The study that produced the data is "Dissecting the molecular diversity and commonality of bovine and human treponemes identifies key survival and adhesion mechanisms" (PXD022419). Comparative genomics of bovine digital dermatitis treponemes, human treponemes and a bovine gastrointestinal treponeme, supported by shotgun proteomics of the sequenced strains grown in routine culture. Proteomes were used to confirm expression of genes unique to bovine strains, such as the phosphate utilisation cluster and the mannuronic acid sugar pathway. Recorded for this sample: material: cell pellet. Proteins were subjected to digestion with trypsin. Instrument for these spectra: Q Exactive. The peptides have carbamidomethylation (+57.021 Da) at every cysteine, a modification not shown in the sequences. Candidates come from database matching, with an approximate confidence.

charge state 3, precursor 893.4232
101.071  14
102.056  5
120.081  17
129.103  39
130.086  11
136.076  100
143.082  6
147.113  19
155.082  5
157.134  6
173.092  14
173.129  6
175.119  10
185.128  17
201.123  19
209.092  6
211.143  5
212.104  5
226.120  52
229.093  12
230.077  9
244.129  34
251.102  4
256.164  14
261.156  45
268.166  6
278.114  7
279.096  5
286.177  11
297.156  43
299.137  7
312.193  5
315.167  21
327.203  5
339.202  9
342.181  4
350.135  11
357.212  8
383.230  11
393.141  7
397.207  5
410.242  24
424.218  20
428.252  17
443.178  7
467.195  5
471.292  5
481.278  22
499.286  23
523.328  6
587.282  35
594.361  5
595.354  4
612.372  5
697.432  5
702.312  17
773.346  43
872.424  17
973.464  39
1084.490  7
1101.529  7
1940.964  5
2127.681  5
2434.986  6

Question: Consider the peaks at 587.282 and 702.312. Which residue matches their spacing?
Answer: gap=115.030; residue=aspartate (D); residue mass=115.027

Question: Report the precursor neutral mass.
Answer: First m/z − 1.00728, then × 3: 2677.248 Da.

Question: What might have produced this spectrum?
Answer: AATALALYNDSEEDLQTVADYYNK
Probability: 99%

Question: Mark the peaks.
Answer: Imm-Y at 136.076, b3-H2O at 226.120, y2 at 261.156, y6 at 773.346, b4-H2O at 297.156, y8 at 973.464, y1-H2O at 129.103, y4 at 587.282, b3 at 244.129, b5-H2O at 410.242, b6 at 499.286, b6-H2O at 481.278, b4 at 315.167, y3 at 424.218, int. TV at 201.123, y1 at 147.113, y7 at 872.424, y5 at 702.312, int. AL at 185.128, b5 at 428.252, int. ALA at 256.164, Imm-Q at 101.071, int. AT at 173.092, int. TAL at 286.177, int. ADY at 350.135, y1-NH3 at 130.086, int. ND at 230.077, int. ATAL at 357.212, y9-NH3 at 1084.490, int. YND at 393.141, y9 at 1101.529, int. YN at 278.114, int. TV-CO at 173.129, b2 at 143.082, int. AL-CO at 157.134, int. TAL-H2O at 268.166, b7-H2O at 594.361, int. DY at 279.096, a6 at 471.292, int. AT-H2O at 155.082, Imm-E at 102.056, b7 at 612.372, int. DY-CO at 251.102